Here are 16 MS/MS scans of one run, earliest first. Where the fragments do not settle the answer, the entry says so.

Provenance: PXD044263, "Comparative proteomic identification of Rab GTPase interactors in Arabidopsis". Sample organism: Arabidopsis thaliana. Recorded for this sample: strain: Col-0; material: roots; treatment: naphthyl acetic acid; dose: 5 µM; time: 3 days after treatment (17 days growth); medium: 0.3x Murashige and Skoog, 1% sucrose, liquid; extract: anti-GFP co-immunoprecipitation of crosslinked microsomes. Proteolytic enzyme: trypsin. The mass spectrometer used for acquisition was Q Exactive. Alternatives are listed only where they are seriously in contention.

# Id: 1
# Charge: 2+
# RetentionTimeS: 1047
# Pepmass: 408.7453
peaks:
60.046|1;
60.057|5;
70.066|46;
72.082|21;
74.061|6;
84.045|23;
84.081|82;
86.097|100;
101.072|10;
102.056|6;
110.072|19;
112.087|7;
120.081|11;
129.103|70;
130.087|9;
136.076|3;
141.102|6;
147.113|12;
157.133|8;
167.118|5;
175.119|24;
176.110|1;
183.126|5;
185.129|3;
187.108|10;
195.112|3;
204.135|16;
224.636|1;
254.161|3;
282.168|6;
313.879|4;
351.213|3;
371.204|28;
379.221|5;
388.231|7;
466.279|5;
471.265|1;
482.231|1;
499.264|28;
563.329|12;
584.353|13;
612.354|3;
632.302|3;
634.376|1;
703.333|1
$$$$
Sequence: [+26.0157]-RAPPPPR
Assignment confidence: 55%
Alternatives: another sequence or form, probability 45%
Fragment annotation:
70.07	imm P
175.12	y1
563.33	y5
112.09	imm R-NH3
282.17	y5++
466.28	y4
183.13	b1
351.21	b3
254.16	b2
224.64	b4++
634.38	y6

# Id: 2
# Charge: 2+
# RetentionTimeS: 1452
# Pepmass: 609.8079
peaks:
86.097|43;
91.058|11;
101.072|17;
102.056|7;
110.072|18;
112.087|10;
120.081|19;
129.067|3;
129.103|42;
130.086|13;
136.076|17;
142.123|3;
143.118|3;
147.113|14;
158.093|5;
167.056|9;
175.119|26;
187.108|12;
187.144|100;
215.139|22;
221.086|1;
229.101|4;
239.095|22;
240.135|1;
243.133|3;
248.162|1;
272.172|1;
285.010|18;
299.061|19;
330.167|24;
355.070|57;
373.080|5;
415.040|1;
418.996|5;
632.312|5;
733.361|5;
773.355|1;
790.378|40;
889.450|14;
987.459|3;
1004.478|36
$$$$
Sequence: TIDVGTSNQQR
Assignment confidence: 99%
Mods: none | Elemental formula: C48H83N17O20 | Theoretical neutral mass: 1217.6000 Da | Intensity explained: 53% | Source protein: Ras-related protein RABG3f (RABG3F, Q9LS94) | Protein's organism: Arabidopsis thaliana
Fragment annotation:
187.14	a2
86.10	imm L/I
790.38	y7
1004.48	y9
175.12	y1
330.17	b3
215.14	b2
101.07	imm Q
889.45	y8
112.09	imm R-NH3
733.36	y6
632.31	y5
158.09	y1-NH3
987.46	y9-NH3
773.36	y7-NH3

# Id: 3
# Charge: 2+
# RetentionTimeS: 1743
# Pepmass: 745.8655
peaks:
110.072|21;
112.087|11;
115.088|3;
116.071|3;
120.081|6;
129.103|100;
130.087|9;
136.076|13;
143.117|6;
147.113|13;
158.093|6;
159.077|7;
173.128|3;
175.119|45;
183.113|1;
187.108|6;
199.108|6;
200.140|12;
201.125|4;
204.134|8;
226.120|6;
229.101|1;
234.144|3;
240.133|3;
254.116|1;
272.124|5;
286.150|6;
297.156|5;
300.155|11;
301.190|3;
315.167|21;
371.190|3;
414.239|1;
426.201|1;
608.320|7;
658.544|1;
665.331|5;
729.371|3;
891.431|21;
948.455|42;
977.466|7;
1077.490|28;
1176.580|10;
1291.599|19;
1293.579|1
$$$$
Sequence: AKDVEGPE[+57.0215]GFQTR
Assignment confidence: 55%
Alternatives: another sequence or form, probability 45%
Fragment annotation:
175.12	y1
948.46	y8
1077.49	y9
891.43	y7
315.17	b3
1291.60	y11
200.14	b2
112.09	imm R-NH3
1176.58	y10
608.32	y5
120.08	imm F
158.09	y1-NH3
297.16	b3-H2O
183.11	b2-NH3
414.24	b4

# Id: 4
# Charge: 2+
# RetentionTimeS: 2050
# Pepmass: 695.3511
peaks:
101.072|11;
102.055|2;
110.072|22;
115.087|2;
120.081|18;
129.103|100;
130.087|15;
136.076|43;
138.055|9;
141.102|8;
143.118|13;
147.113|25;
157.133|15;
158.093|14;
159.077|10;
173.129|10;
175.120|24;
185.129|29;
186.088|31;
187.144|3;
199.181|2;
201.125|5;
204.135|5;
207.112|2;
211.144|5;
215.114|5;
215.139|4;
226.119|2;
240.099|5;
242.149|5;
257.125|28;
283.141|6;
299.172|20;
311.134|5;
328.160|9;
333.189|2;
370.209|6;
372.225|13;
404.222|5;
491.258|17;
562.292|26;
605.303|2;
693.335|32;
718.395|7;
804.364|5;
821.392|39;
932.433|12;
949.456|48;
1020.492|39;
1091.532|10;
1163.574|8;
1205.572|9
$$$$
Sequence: unknown

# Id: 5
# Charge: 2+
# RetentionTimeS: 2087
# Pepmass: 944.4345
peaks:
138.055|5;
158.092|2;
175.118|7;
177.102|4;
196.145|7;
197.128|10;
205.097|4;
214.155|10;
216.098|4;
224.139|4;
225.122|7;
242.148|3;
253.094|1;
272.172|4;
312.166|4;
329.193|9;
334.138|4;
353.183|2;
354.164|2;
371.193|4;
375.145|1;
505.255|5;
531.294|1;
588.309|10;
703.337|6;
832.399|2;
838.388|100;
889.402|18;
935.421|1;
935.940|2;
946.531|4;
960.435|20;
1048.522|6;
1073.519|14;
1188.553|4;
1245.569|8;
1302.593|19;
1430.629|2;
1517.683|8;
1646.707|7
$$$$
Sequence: none found

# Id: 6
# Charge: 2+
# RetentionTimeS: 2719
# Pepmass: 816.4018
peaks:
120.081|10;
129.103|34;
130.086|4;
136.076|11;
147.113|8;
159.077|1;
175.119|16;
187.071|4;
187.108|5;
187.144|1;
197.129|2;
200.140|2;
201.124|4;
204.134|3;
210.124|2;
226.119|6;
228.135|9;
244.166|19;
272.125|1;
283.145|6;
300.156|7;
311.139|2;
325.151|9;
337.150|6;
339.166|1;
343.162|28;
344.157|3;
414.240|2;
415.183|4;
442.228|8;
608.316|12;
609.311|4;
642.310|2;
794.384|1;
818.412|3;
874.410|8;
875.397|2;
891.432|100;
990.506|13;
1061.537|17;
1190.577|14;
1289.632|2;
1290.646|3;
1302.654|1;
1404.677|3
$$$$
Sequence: [+27.9949]-AKDVEAVPGEGFQTR
Assignment confidence: 55%
Alternatives: AK[+27.9949]DVEAVPGEGFQTR, probability 35%
Localization is not certain.
Fragment annotation (best match):
891.43	y8
343.16	b3
1061.54	y10
175.12	y1
1190.58	y11
990.51	y9
608.32	y5
120.08	imm F
325.15	b3-H2O
228.14	b2
442.23	b4
874.41	y8-NH3
300.16	int(VEA)
415.18	int(DVEA)
187.07	int(GE)
1404.68	y13
210.12	b2-H2O
642.31	b6
200.14	a2
197.13	int(VP)
794.38	y7
159.08	int(GE-CO)

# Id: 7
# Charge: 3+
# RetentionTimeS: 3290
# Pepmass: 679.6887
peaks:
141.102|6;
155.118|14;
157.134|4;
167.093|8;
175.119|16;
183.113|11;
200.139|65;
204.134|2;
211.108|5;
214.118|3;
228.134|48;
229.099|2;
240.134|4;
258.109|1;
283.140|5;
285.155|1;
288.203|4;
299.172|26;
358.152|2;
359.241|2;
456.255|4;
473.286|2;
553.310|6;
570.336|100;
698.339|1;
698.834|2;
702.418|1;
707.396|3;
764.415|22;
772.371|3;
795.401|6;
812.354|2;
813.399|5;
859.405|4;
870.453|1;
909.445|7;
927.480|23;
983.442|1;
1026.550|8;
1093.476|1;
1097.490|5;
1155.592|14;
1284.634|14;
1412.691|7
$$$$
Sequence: NIAIGGVQEEVYH[+57.0215]PNALR
Assignment confidence: 75%
Alternatives: another sequence or form, probability 25%
Fragment annotation:
570.34	y5
200.14	a2
228.13	b2
299.17	b3
927.48	y7
764.42	y6
175.12	y1
1155.59	y9
1284.63	y10
1026.55	y8
1412.69	y11
553.31	y5-NH3
813.40	y14++
283.14	int(PNA)
211.11	b2-NH3
288.20	y2
456.26	y4-NH3
214.12	int(GGV)
473.29	y4
358.15	int(YH[+57.0215])
359.24	y3
258.11	int(QE)
698.34	y11-NH3++
285.16	int(GVQ)

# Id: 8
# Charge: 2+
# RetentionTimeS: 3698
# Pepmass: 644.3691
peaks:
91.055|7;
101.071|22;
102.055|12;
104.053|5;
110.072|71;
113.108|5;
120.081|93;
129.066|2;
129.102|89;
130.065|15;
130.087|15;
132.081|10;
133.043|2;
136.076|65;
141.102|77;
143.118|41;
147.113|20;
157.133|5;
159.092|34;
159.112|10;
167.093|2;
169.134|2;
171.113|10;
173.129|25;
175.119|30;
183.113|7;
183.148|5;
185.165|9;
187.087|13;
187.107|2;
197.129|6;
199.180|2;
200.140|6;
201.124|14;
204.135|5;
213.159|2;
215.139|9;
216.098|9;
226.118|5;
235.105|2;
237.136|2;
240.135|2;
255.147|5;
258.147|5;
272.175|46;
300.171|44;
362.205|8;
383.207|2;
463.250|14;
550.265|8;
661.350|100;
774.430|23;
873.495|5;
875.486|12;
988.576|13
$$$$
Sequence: IWLTIPTTGGTK
Assignment confidence: 99%
Mods: none | Elemental formula: C60H98N14O17 | Theoretical neutral mass: 1286.7234 Da | Intensity explained: 41%
Fragment annotation:
661.35	y7
129.10	y1-H2O
272.18	a2
300.17	b2
159.09	imm W
774.43	y8
147.11	y1
130.09	y1-NH3
463.25	y5
988.58	y10
875.49	y9
216.10	int(TGG)
362.21	y4

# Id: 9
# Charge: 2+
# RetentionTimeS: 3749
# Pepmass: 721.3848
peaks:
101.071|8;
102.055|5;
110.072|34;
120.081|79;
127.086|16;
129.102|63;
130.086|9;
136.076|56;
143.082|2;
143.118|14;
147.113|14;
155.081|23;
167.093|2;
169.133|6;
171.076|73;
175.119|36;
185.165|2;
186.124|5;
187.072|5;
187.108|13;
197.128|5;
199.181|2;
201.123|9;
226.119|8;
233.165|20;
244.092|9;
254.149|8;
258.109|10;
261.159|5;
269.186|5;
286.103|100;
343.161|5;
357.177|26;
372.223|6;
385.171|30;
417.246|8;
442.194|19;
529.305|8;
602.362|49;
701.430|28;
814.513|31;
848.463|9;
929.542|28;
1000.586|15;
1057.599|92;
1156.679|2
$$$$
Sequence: [+27.9949]-AADVGADLVGKIER
Assignment confidence: 85%
Alternatives: another sequence or form, probability 15%
Mods: formylation on the N-terminus | Elemental formula: C61H104N18O22 | Theoretical neutral mass: 1440.7573 Da | Intensity explained: 58% | Source protein: Pyrophosphate-energized vacuolar membrane proton pump 1 (AVP1, P31414) | Protein's organism: Arabidopsis thaliana
Fragment annotation:
286.10	b3
1057.60	y10
171.08	b2
602.36	y5
175.12	y1
814.51	y7
385.17	b4
929.54	y8
701.43	y6
357.18	a4
442.19	b5
1000.59	y9
258.11	a3
244.09	int(GAD)
529.31	y10++
417.25	y3
343.16	int(ADVG)
187.07	int(AD)
186.12	int(GK)
102.06	imm E
1156.68	y11
143.08	a2

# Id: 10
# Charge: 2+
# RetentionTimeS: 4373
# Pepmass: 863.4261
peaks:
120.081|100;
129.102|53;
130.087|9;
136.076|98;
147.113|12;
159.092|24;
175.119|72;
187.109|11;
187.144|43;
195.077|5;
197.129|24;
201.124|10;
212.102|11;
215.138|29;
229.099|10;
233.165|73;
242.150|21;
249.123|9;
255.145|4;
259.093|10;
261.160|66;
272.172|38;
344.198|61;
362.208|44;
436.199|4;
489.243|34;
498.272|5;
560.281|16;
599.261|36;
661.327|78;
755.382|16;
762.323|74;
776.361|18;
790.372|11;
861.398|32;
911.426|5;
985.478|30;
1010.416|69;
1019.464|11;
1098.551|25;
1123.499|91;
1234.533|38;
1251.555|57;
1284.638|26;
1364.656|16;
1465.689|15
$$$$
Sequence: NPTQWLTEWAPEPR via the M+1 peak
Assignment confidence: 99%
Mods: none | Elemental formula: C79H113N21O23 | Theoretical neutral mass: 1723.8318 Da | Intensity explained: 17%
Fragment annotation:
175.12	y1
272.17	y2
985.48	y8
1284.64	y10
1098.55	y9
159.09	imm W
755.38	y6
212.10	b2
498.27	y4
195.08	b2-NH3
255.15	y2-NH3

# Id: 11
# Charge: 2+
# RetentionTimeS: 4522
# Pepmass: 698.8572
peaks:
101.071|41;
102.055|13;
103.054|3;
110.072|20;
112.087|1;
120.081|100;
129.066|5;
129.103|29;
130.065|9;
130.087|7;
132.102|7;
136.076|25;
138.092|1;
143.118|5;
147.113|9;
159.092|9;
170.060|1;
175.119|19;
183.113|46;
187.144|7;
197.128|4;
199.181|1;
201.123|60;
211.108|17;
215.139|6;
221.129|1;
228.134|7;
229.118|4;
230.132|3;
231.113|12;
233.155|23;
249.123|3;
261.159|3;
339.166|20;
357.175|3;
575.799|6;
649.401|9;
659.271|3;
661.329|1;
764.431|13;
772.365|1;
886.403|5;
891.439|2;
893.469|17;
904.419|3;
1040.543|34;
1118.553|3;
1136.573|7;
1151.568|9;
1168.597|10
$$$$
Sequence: EVQFEDRLFTL
Assignment confidence: 99%
Mods: none | Elemental formula: C64H97N15O20 | Theoretical neutral mass: 1395.7034 Da | Intensity explained: 63%
Fragment annotation:
120.08	imm F
201.12	a2
101.07	imm Q
1040.54	y8
339.17	b3-H2O
211.11	b2-H2O
893.47	y7
764.43	y6
102.06	a1
231.11	int(FT-H2O)
1168.60	y9
1151.57	y9-NH3
649.40	y5
132.10	y1
228.13	int(VQ)
215.14	y2-H2O
575.80	y9-H2O++
886.40	b7-H2O
229.12	b2
904.42	b7
249.12	int(FT)
261.16	int(LF)
357.18	b3
112.09	imm R-NH3
221.13	int(FT-CO)

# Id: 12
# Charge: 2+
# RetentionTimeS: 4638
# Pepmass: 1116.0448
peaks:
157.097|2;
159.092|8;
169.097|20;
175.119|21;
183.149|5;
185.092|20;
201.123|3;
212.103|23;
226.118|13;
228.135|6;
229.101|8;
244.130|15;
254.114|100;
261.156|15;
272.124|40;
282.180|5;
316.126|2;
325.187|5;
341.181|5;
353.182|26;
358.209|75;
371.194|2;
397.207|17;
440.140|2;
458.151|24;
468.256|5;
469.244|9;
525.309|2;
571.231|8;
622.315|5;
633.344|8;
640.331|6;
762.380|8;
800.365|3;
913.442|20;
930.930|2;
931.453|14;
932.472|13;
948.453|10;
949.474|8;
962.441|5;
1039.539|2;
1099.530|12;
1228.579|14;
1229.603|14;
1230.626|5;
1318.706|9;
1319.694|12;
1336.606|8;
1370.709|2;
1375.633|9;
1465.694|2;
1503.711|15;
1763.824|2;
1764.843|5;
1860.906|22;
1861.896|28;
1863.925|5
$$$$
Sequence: [+27.9949]-GVSVPALDKDC[+57.0215]LWEFQPNK
Assignment confidence: 85%
Alternatives: another sequence or form, probability 15%
Mods: formylation on the N-terminus and carbamidomethylation on C11 | Elemental formula: C100H151N25O31S | Theoretical neutral mass: 2230.0729 Da | Intensity explained: 65% | Source protein: V-type proton ATPase catalytic subunit A (VHA-A, O23654) | Protein's organism: Arabidopsis thaliana
Fragment annotation:
254.11	b3-H2O
358.21	y3
272.12	b3
1861.90	y15 13C
353.18	b4-H2O
212.10	int(PN)
1860.91	y15
185.09	b2
169.10	int(PA)
397.21	int(PALD)
261.16	y2
244.13	a3
226.12	int(QP)
948.45	y7
469.24	y4-NH3
633.34	y5
762.38	y6
1336.61	y10
159.09	imm W
640.33	int(PALDKD)
282.18	int(PAL)
341.18	y3-NH3
468.26	y4-H2O
157.10	a2
1763.82	y14
371.19	b4

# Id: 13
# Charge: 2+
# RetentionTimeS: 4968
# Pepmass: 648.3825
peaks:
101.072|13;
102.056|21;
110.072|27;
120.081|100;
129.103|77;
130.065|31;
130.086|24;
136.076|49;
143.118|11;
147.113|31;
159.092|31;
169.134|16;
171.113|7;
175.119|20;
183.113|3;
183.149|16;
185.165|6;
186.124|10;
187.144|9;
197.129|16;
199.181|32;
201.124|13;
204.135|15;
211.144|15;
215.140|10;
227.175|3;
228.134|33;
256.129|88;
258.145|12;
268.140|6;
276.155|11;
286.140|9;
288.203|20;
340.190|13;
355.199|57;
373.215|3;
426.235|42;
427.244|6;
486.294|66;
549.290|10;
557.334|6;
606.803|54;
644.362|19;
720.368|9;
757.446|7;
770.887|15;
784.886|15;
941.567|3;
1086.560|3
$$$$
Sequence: [+27.9949]-QVVALLSAPLEK
Assignment confidence: 90%
Mods: formylation on the N-terminus | Elemental formula: C59H102N14O18 | Theoretical neutral mass: 1294.7497 Da | Intensity explained: 46%
Fragment annotation:
256.13	b2
129.10	y1-H2O
486.29	y4
355.20	b3
426.24	b4
228.13	a2
147.11	y1
130.09	y1-NH3
102.06	imm E
644.36	y6
101.07	imm Q
258.15	y2-H2O
276.16	y2
757.45	y7
557.33	y5
941.57	y9

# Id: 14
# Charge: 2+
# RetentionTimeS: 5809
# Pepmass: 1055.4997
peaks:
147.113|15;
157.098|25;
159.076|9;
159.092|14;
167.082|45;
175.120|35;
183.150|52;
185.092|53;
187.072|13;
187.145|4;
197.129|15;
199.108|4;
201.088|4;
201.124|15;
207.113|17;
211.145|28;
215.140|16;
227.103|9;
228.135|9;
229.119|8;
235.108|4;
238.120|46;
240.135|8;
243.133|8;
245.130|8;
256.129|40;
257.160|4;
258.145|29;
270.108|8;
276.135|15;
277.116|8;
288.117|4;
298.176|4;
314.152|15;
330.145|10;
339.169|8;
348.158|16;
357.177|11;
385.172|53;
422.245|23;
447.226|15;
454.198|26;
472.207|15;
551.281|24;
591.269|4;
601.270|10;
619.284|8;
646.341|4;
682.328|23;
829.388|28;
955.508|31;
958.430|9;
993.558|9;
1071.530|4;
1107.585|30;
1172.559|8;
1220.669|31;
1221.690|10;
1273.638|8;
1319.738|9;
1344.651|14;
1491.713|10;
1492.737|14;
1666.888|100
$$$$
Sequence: PSAESFFATTLEFMEFQK
Assignment confidence: 99%
Mods: none | Elemental formula: C98H140N20O30S | Theoretical neutral mass: 2108.9765 Da | Intensity explained: 56%
Fragment annotation:
185.09	b2
385.17	b4
238.12	b3-H2O
167.08	b2-H2O
256.13	b3
258.15	y2-NH3
829.39	y6
454.20	b5-H2O
157.10	a2
551.28	y4
682.33	y5
422.25	y3
207.11	int(SF-CO)
215.14	int(TL)
147.11	y1
276.14	int(FQ)
197.13	int(TL-H2O)
472.21	b5
1344.65	y11
357.18	a4
601.27	b6-H2O
1491.71	y12
958.43	y7
228.14	a3
159.08	int(SA)
270.11	int(SAE-H2O)
619.28	b6
1172.56	y9
1273.64	y10
243.13	int(LE)
288.12	int(SAE)
187.15	int(TL-CO)
235.11	int(SF)
1071.53	y8
201.09	int(AE)
257.16	y2-H2O

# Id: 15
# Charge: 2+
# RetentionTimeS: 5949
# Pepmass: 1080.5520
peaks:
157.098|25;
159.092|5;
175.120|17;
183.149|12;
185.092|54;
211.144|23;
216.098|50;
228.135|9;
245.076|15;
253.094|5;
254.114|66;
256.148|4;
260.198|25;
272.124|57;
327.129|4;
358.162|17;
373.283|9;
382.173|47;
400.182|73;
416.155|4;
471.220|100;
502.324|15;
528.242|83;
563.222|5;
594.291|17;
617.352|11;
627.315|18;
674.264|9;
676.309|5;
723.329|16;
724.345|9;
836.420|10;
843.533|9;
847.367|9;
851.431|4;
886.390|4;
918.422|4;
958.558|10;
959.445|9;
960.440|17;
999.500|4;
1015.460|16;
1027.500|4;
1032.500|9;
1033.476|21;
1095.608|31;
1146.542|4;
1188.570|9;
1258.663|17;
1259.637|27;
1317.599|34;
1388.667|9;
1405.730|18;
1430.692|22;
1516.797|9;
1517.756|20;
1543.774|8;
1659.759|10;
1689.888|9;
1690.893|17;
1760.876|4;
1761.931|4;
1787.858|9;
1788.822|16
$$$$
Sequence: [+27.9949]-GVSQAGVQFYHDLIDELIK
Assignment confidence: 90%
Mods: formylation on the N-terminus | Elemental formula: C98H150N24O31 | Theoretical neutral mass: 2159.0899 Da | Intensity explained: 72%
Fragment annotation:
471.22	b5
528.24	b6
400.18	b4
254.11	b3-H2O
272.12	b3
185.09	b2
216.10	int(SQ)
382.17	b4-H2O
1317.60	b12
1095.61	y9
260.20	y2
157.10	a2
1430.69	b13
627.32	b7
1405.73	y11
1690.89	y14 13C
1258.66	y10
358.16	int(IDE)
502.32	y4
245.08	int(DE)
617.35	y5
958.56	y8
843.53	y7
1689.89	y14
1787.86	b16
1516.80	y12-NH3
373.28	y3
228.14	int(VQ)
1543.77	b14
253.09	int(HD)
416.16	int(YHD)

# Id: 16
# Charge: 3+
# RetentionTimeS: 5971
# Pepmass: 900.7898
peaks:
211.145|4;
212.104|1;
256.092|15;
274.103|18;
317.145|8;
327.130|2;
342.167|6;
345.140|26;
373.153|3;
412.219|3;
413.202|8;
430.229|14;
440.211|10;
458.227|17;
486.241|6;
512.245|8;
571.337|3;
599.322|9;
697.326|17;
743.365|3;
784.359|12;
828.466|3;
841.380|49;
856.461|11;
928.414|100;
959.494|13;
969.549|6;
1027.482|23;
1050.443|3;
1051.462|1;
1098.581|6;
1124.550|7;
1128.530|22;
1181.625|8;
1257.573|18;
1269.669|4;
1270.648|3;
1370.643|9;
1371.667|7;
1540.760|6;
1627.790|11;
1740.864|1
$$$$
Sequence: GTDALPGM[+15.9949]SLLSGLLETVSGSGQSYSR via the M+1 peak
Assignment confidence: 50%
Alternatives: GTDALP[+15.9949]GMSLLSGLLETVSGSGQSYSR via the M+1 peak, probability 35%
Localization is not certain.
Fragment annotation (best match):
928.41	y9
841.38	y8
345.14	b4
1027.48	y10
1128.53	y11
274.10	b3
1257.57	y12
697.33	y6
458.23	b5
256.09	b3-H2O
430.23	a5
784.36	y7
1627.79	y16
440.21	b5-H2O
1370.64	y13
512.25	y4
317.15	a4
1540.76	y15
211.15	int(LP)
327.13	b4-H2O
1740.86	y17